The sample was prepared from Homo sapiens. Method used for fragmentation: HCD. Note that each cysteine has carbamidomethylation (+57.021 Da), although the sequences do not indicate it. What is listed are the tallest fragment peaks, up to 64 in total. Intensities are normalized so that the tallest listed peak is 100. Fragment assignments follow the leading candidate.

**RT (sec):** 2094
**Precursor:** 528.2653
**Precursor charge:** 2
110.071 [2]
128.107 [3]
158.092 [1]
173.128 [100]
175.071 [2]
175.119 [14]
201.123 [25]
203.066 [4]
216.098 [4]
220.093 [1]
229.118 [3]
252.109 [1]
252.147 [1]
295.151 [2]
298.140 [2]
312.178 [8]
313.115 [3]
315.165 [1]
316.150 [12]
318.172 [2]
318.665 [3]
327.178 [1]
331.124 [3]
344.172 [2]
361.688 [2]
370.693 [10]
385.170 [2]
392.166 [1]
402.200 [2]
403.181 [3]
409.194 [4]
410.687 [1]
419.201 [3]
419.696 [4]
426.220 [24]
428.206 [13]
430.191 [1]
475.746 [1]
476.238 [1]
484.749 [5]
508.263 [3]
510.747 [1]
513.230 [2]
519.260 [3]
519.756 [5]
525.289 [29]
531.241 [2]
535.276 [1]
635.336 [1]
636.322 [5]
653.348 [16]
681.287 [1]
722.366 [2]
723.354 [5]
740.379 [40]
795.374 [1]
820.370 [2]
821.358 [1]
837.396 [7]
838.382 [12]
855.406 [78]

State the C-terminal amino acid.
Arginine (R).

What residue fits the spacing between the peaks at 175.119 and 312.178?
Delta = 137.059; match: histidine (H) (residue mass 137.059).

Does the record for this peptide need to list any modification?
None to report.

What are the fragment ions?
{"y1 +R": 175.119, "y2 +H": 312.178, "y3 +N": 426.220, "y4 +V": 525.289, "y5 +Q": 653.348, "y5^2": 327.178, "y6 +S": 740.379, "y6^2": 370.693, "y7 +D": 855.406, "y7^2": 428.206, "y8^2 +L": 484.749, "b2 +SL": 201.123, "b3 +D": 316.150, "b4 +S": 403.181, "b5 +Q": 531.241, "y1-NH3": 158.092, "y2-NH3": 295.151, "y3-NH3": 409.194, "y4-NH3": 508.263, "y5-NH3": 636.322, "y5-NH3^2": 318.665, "y6-H2O": 722.366, "y6-NH3": 723.354, "y6-H2O^2": 361.688, "y7-H2O": 837.396, "y7-NH3": 838.382, "y7-H2O^2": 419.201, "y7-NH3^2": 419.696, "y8-H2O^2": 475.746, "y8-NH3^2": 476.238, "b3-H2O": 298.140, "b4-H2O": 385.170, "b5-H2O": 513.230, "a2": 173.128, "precursor-H2O^2": 519.260, "precursor-NH3^2": 519.756, "internal DS-CO": 175.071, "internal DS": 203.066, "internal SQ": 216.098, "internal LD": 229.118, "internal NH": 252.109, "internal DSQ-H2O": 313.115, "internal SQV": 315.165, "internal DSQ": 331.124, "internal DSQV": 430.191, "H immonium": 110.071}

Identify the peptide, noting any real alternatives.
SLDSQVNHR
Certainty: almost certain

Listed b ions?
b2, b3, b4 and b5.

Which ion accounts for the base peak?
m/z 173.128 is a2: the first 2 residues (SL), charge 1+, minus CO.

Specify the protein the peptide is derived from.
Probable helicase senataxin (SETX, Q7Z333), residues 2060 to 2068.

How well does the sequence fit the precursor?
Calculated m/z: 528.2651; error: +0.5 ppm.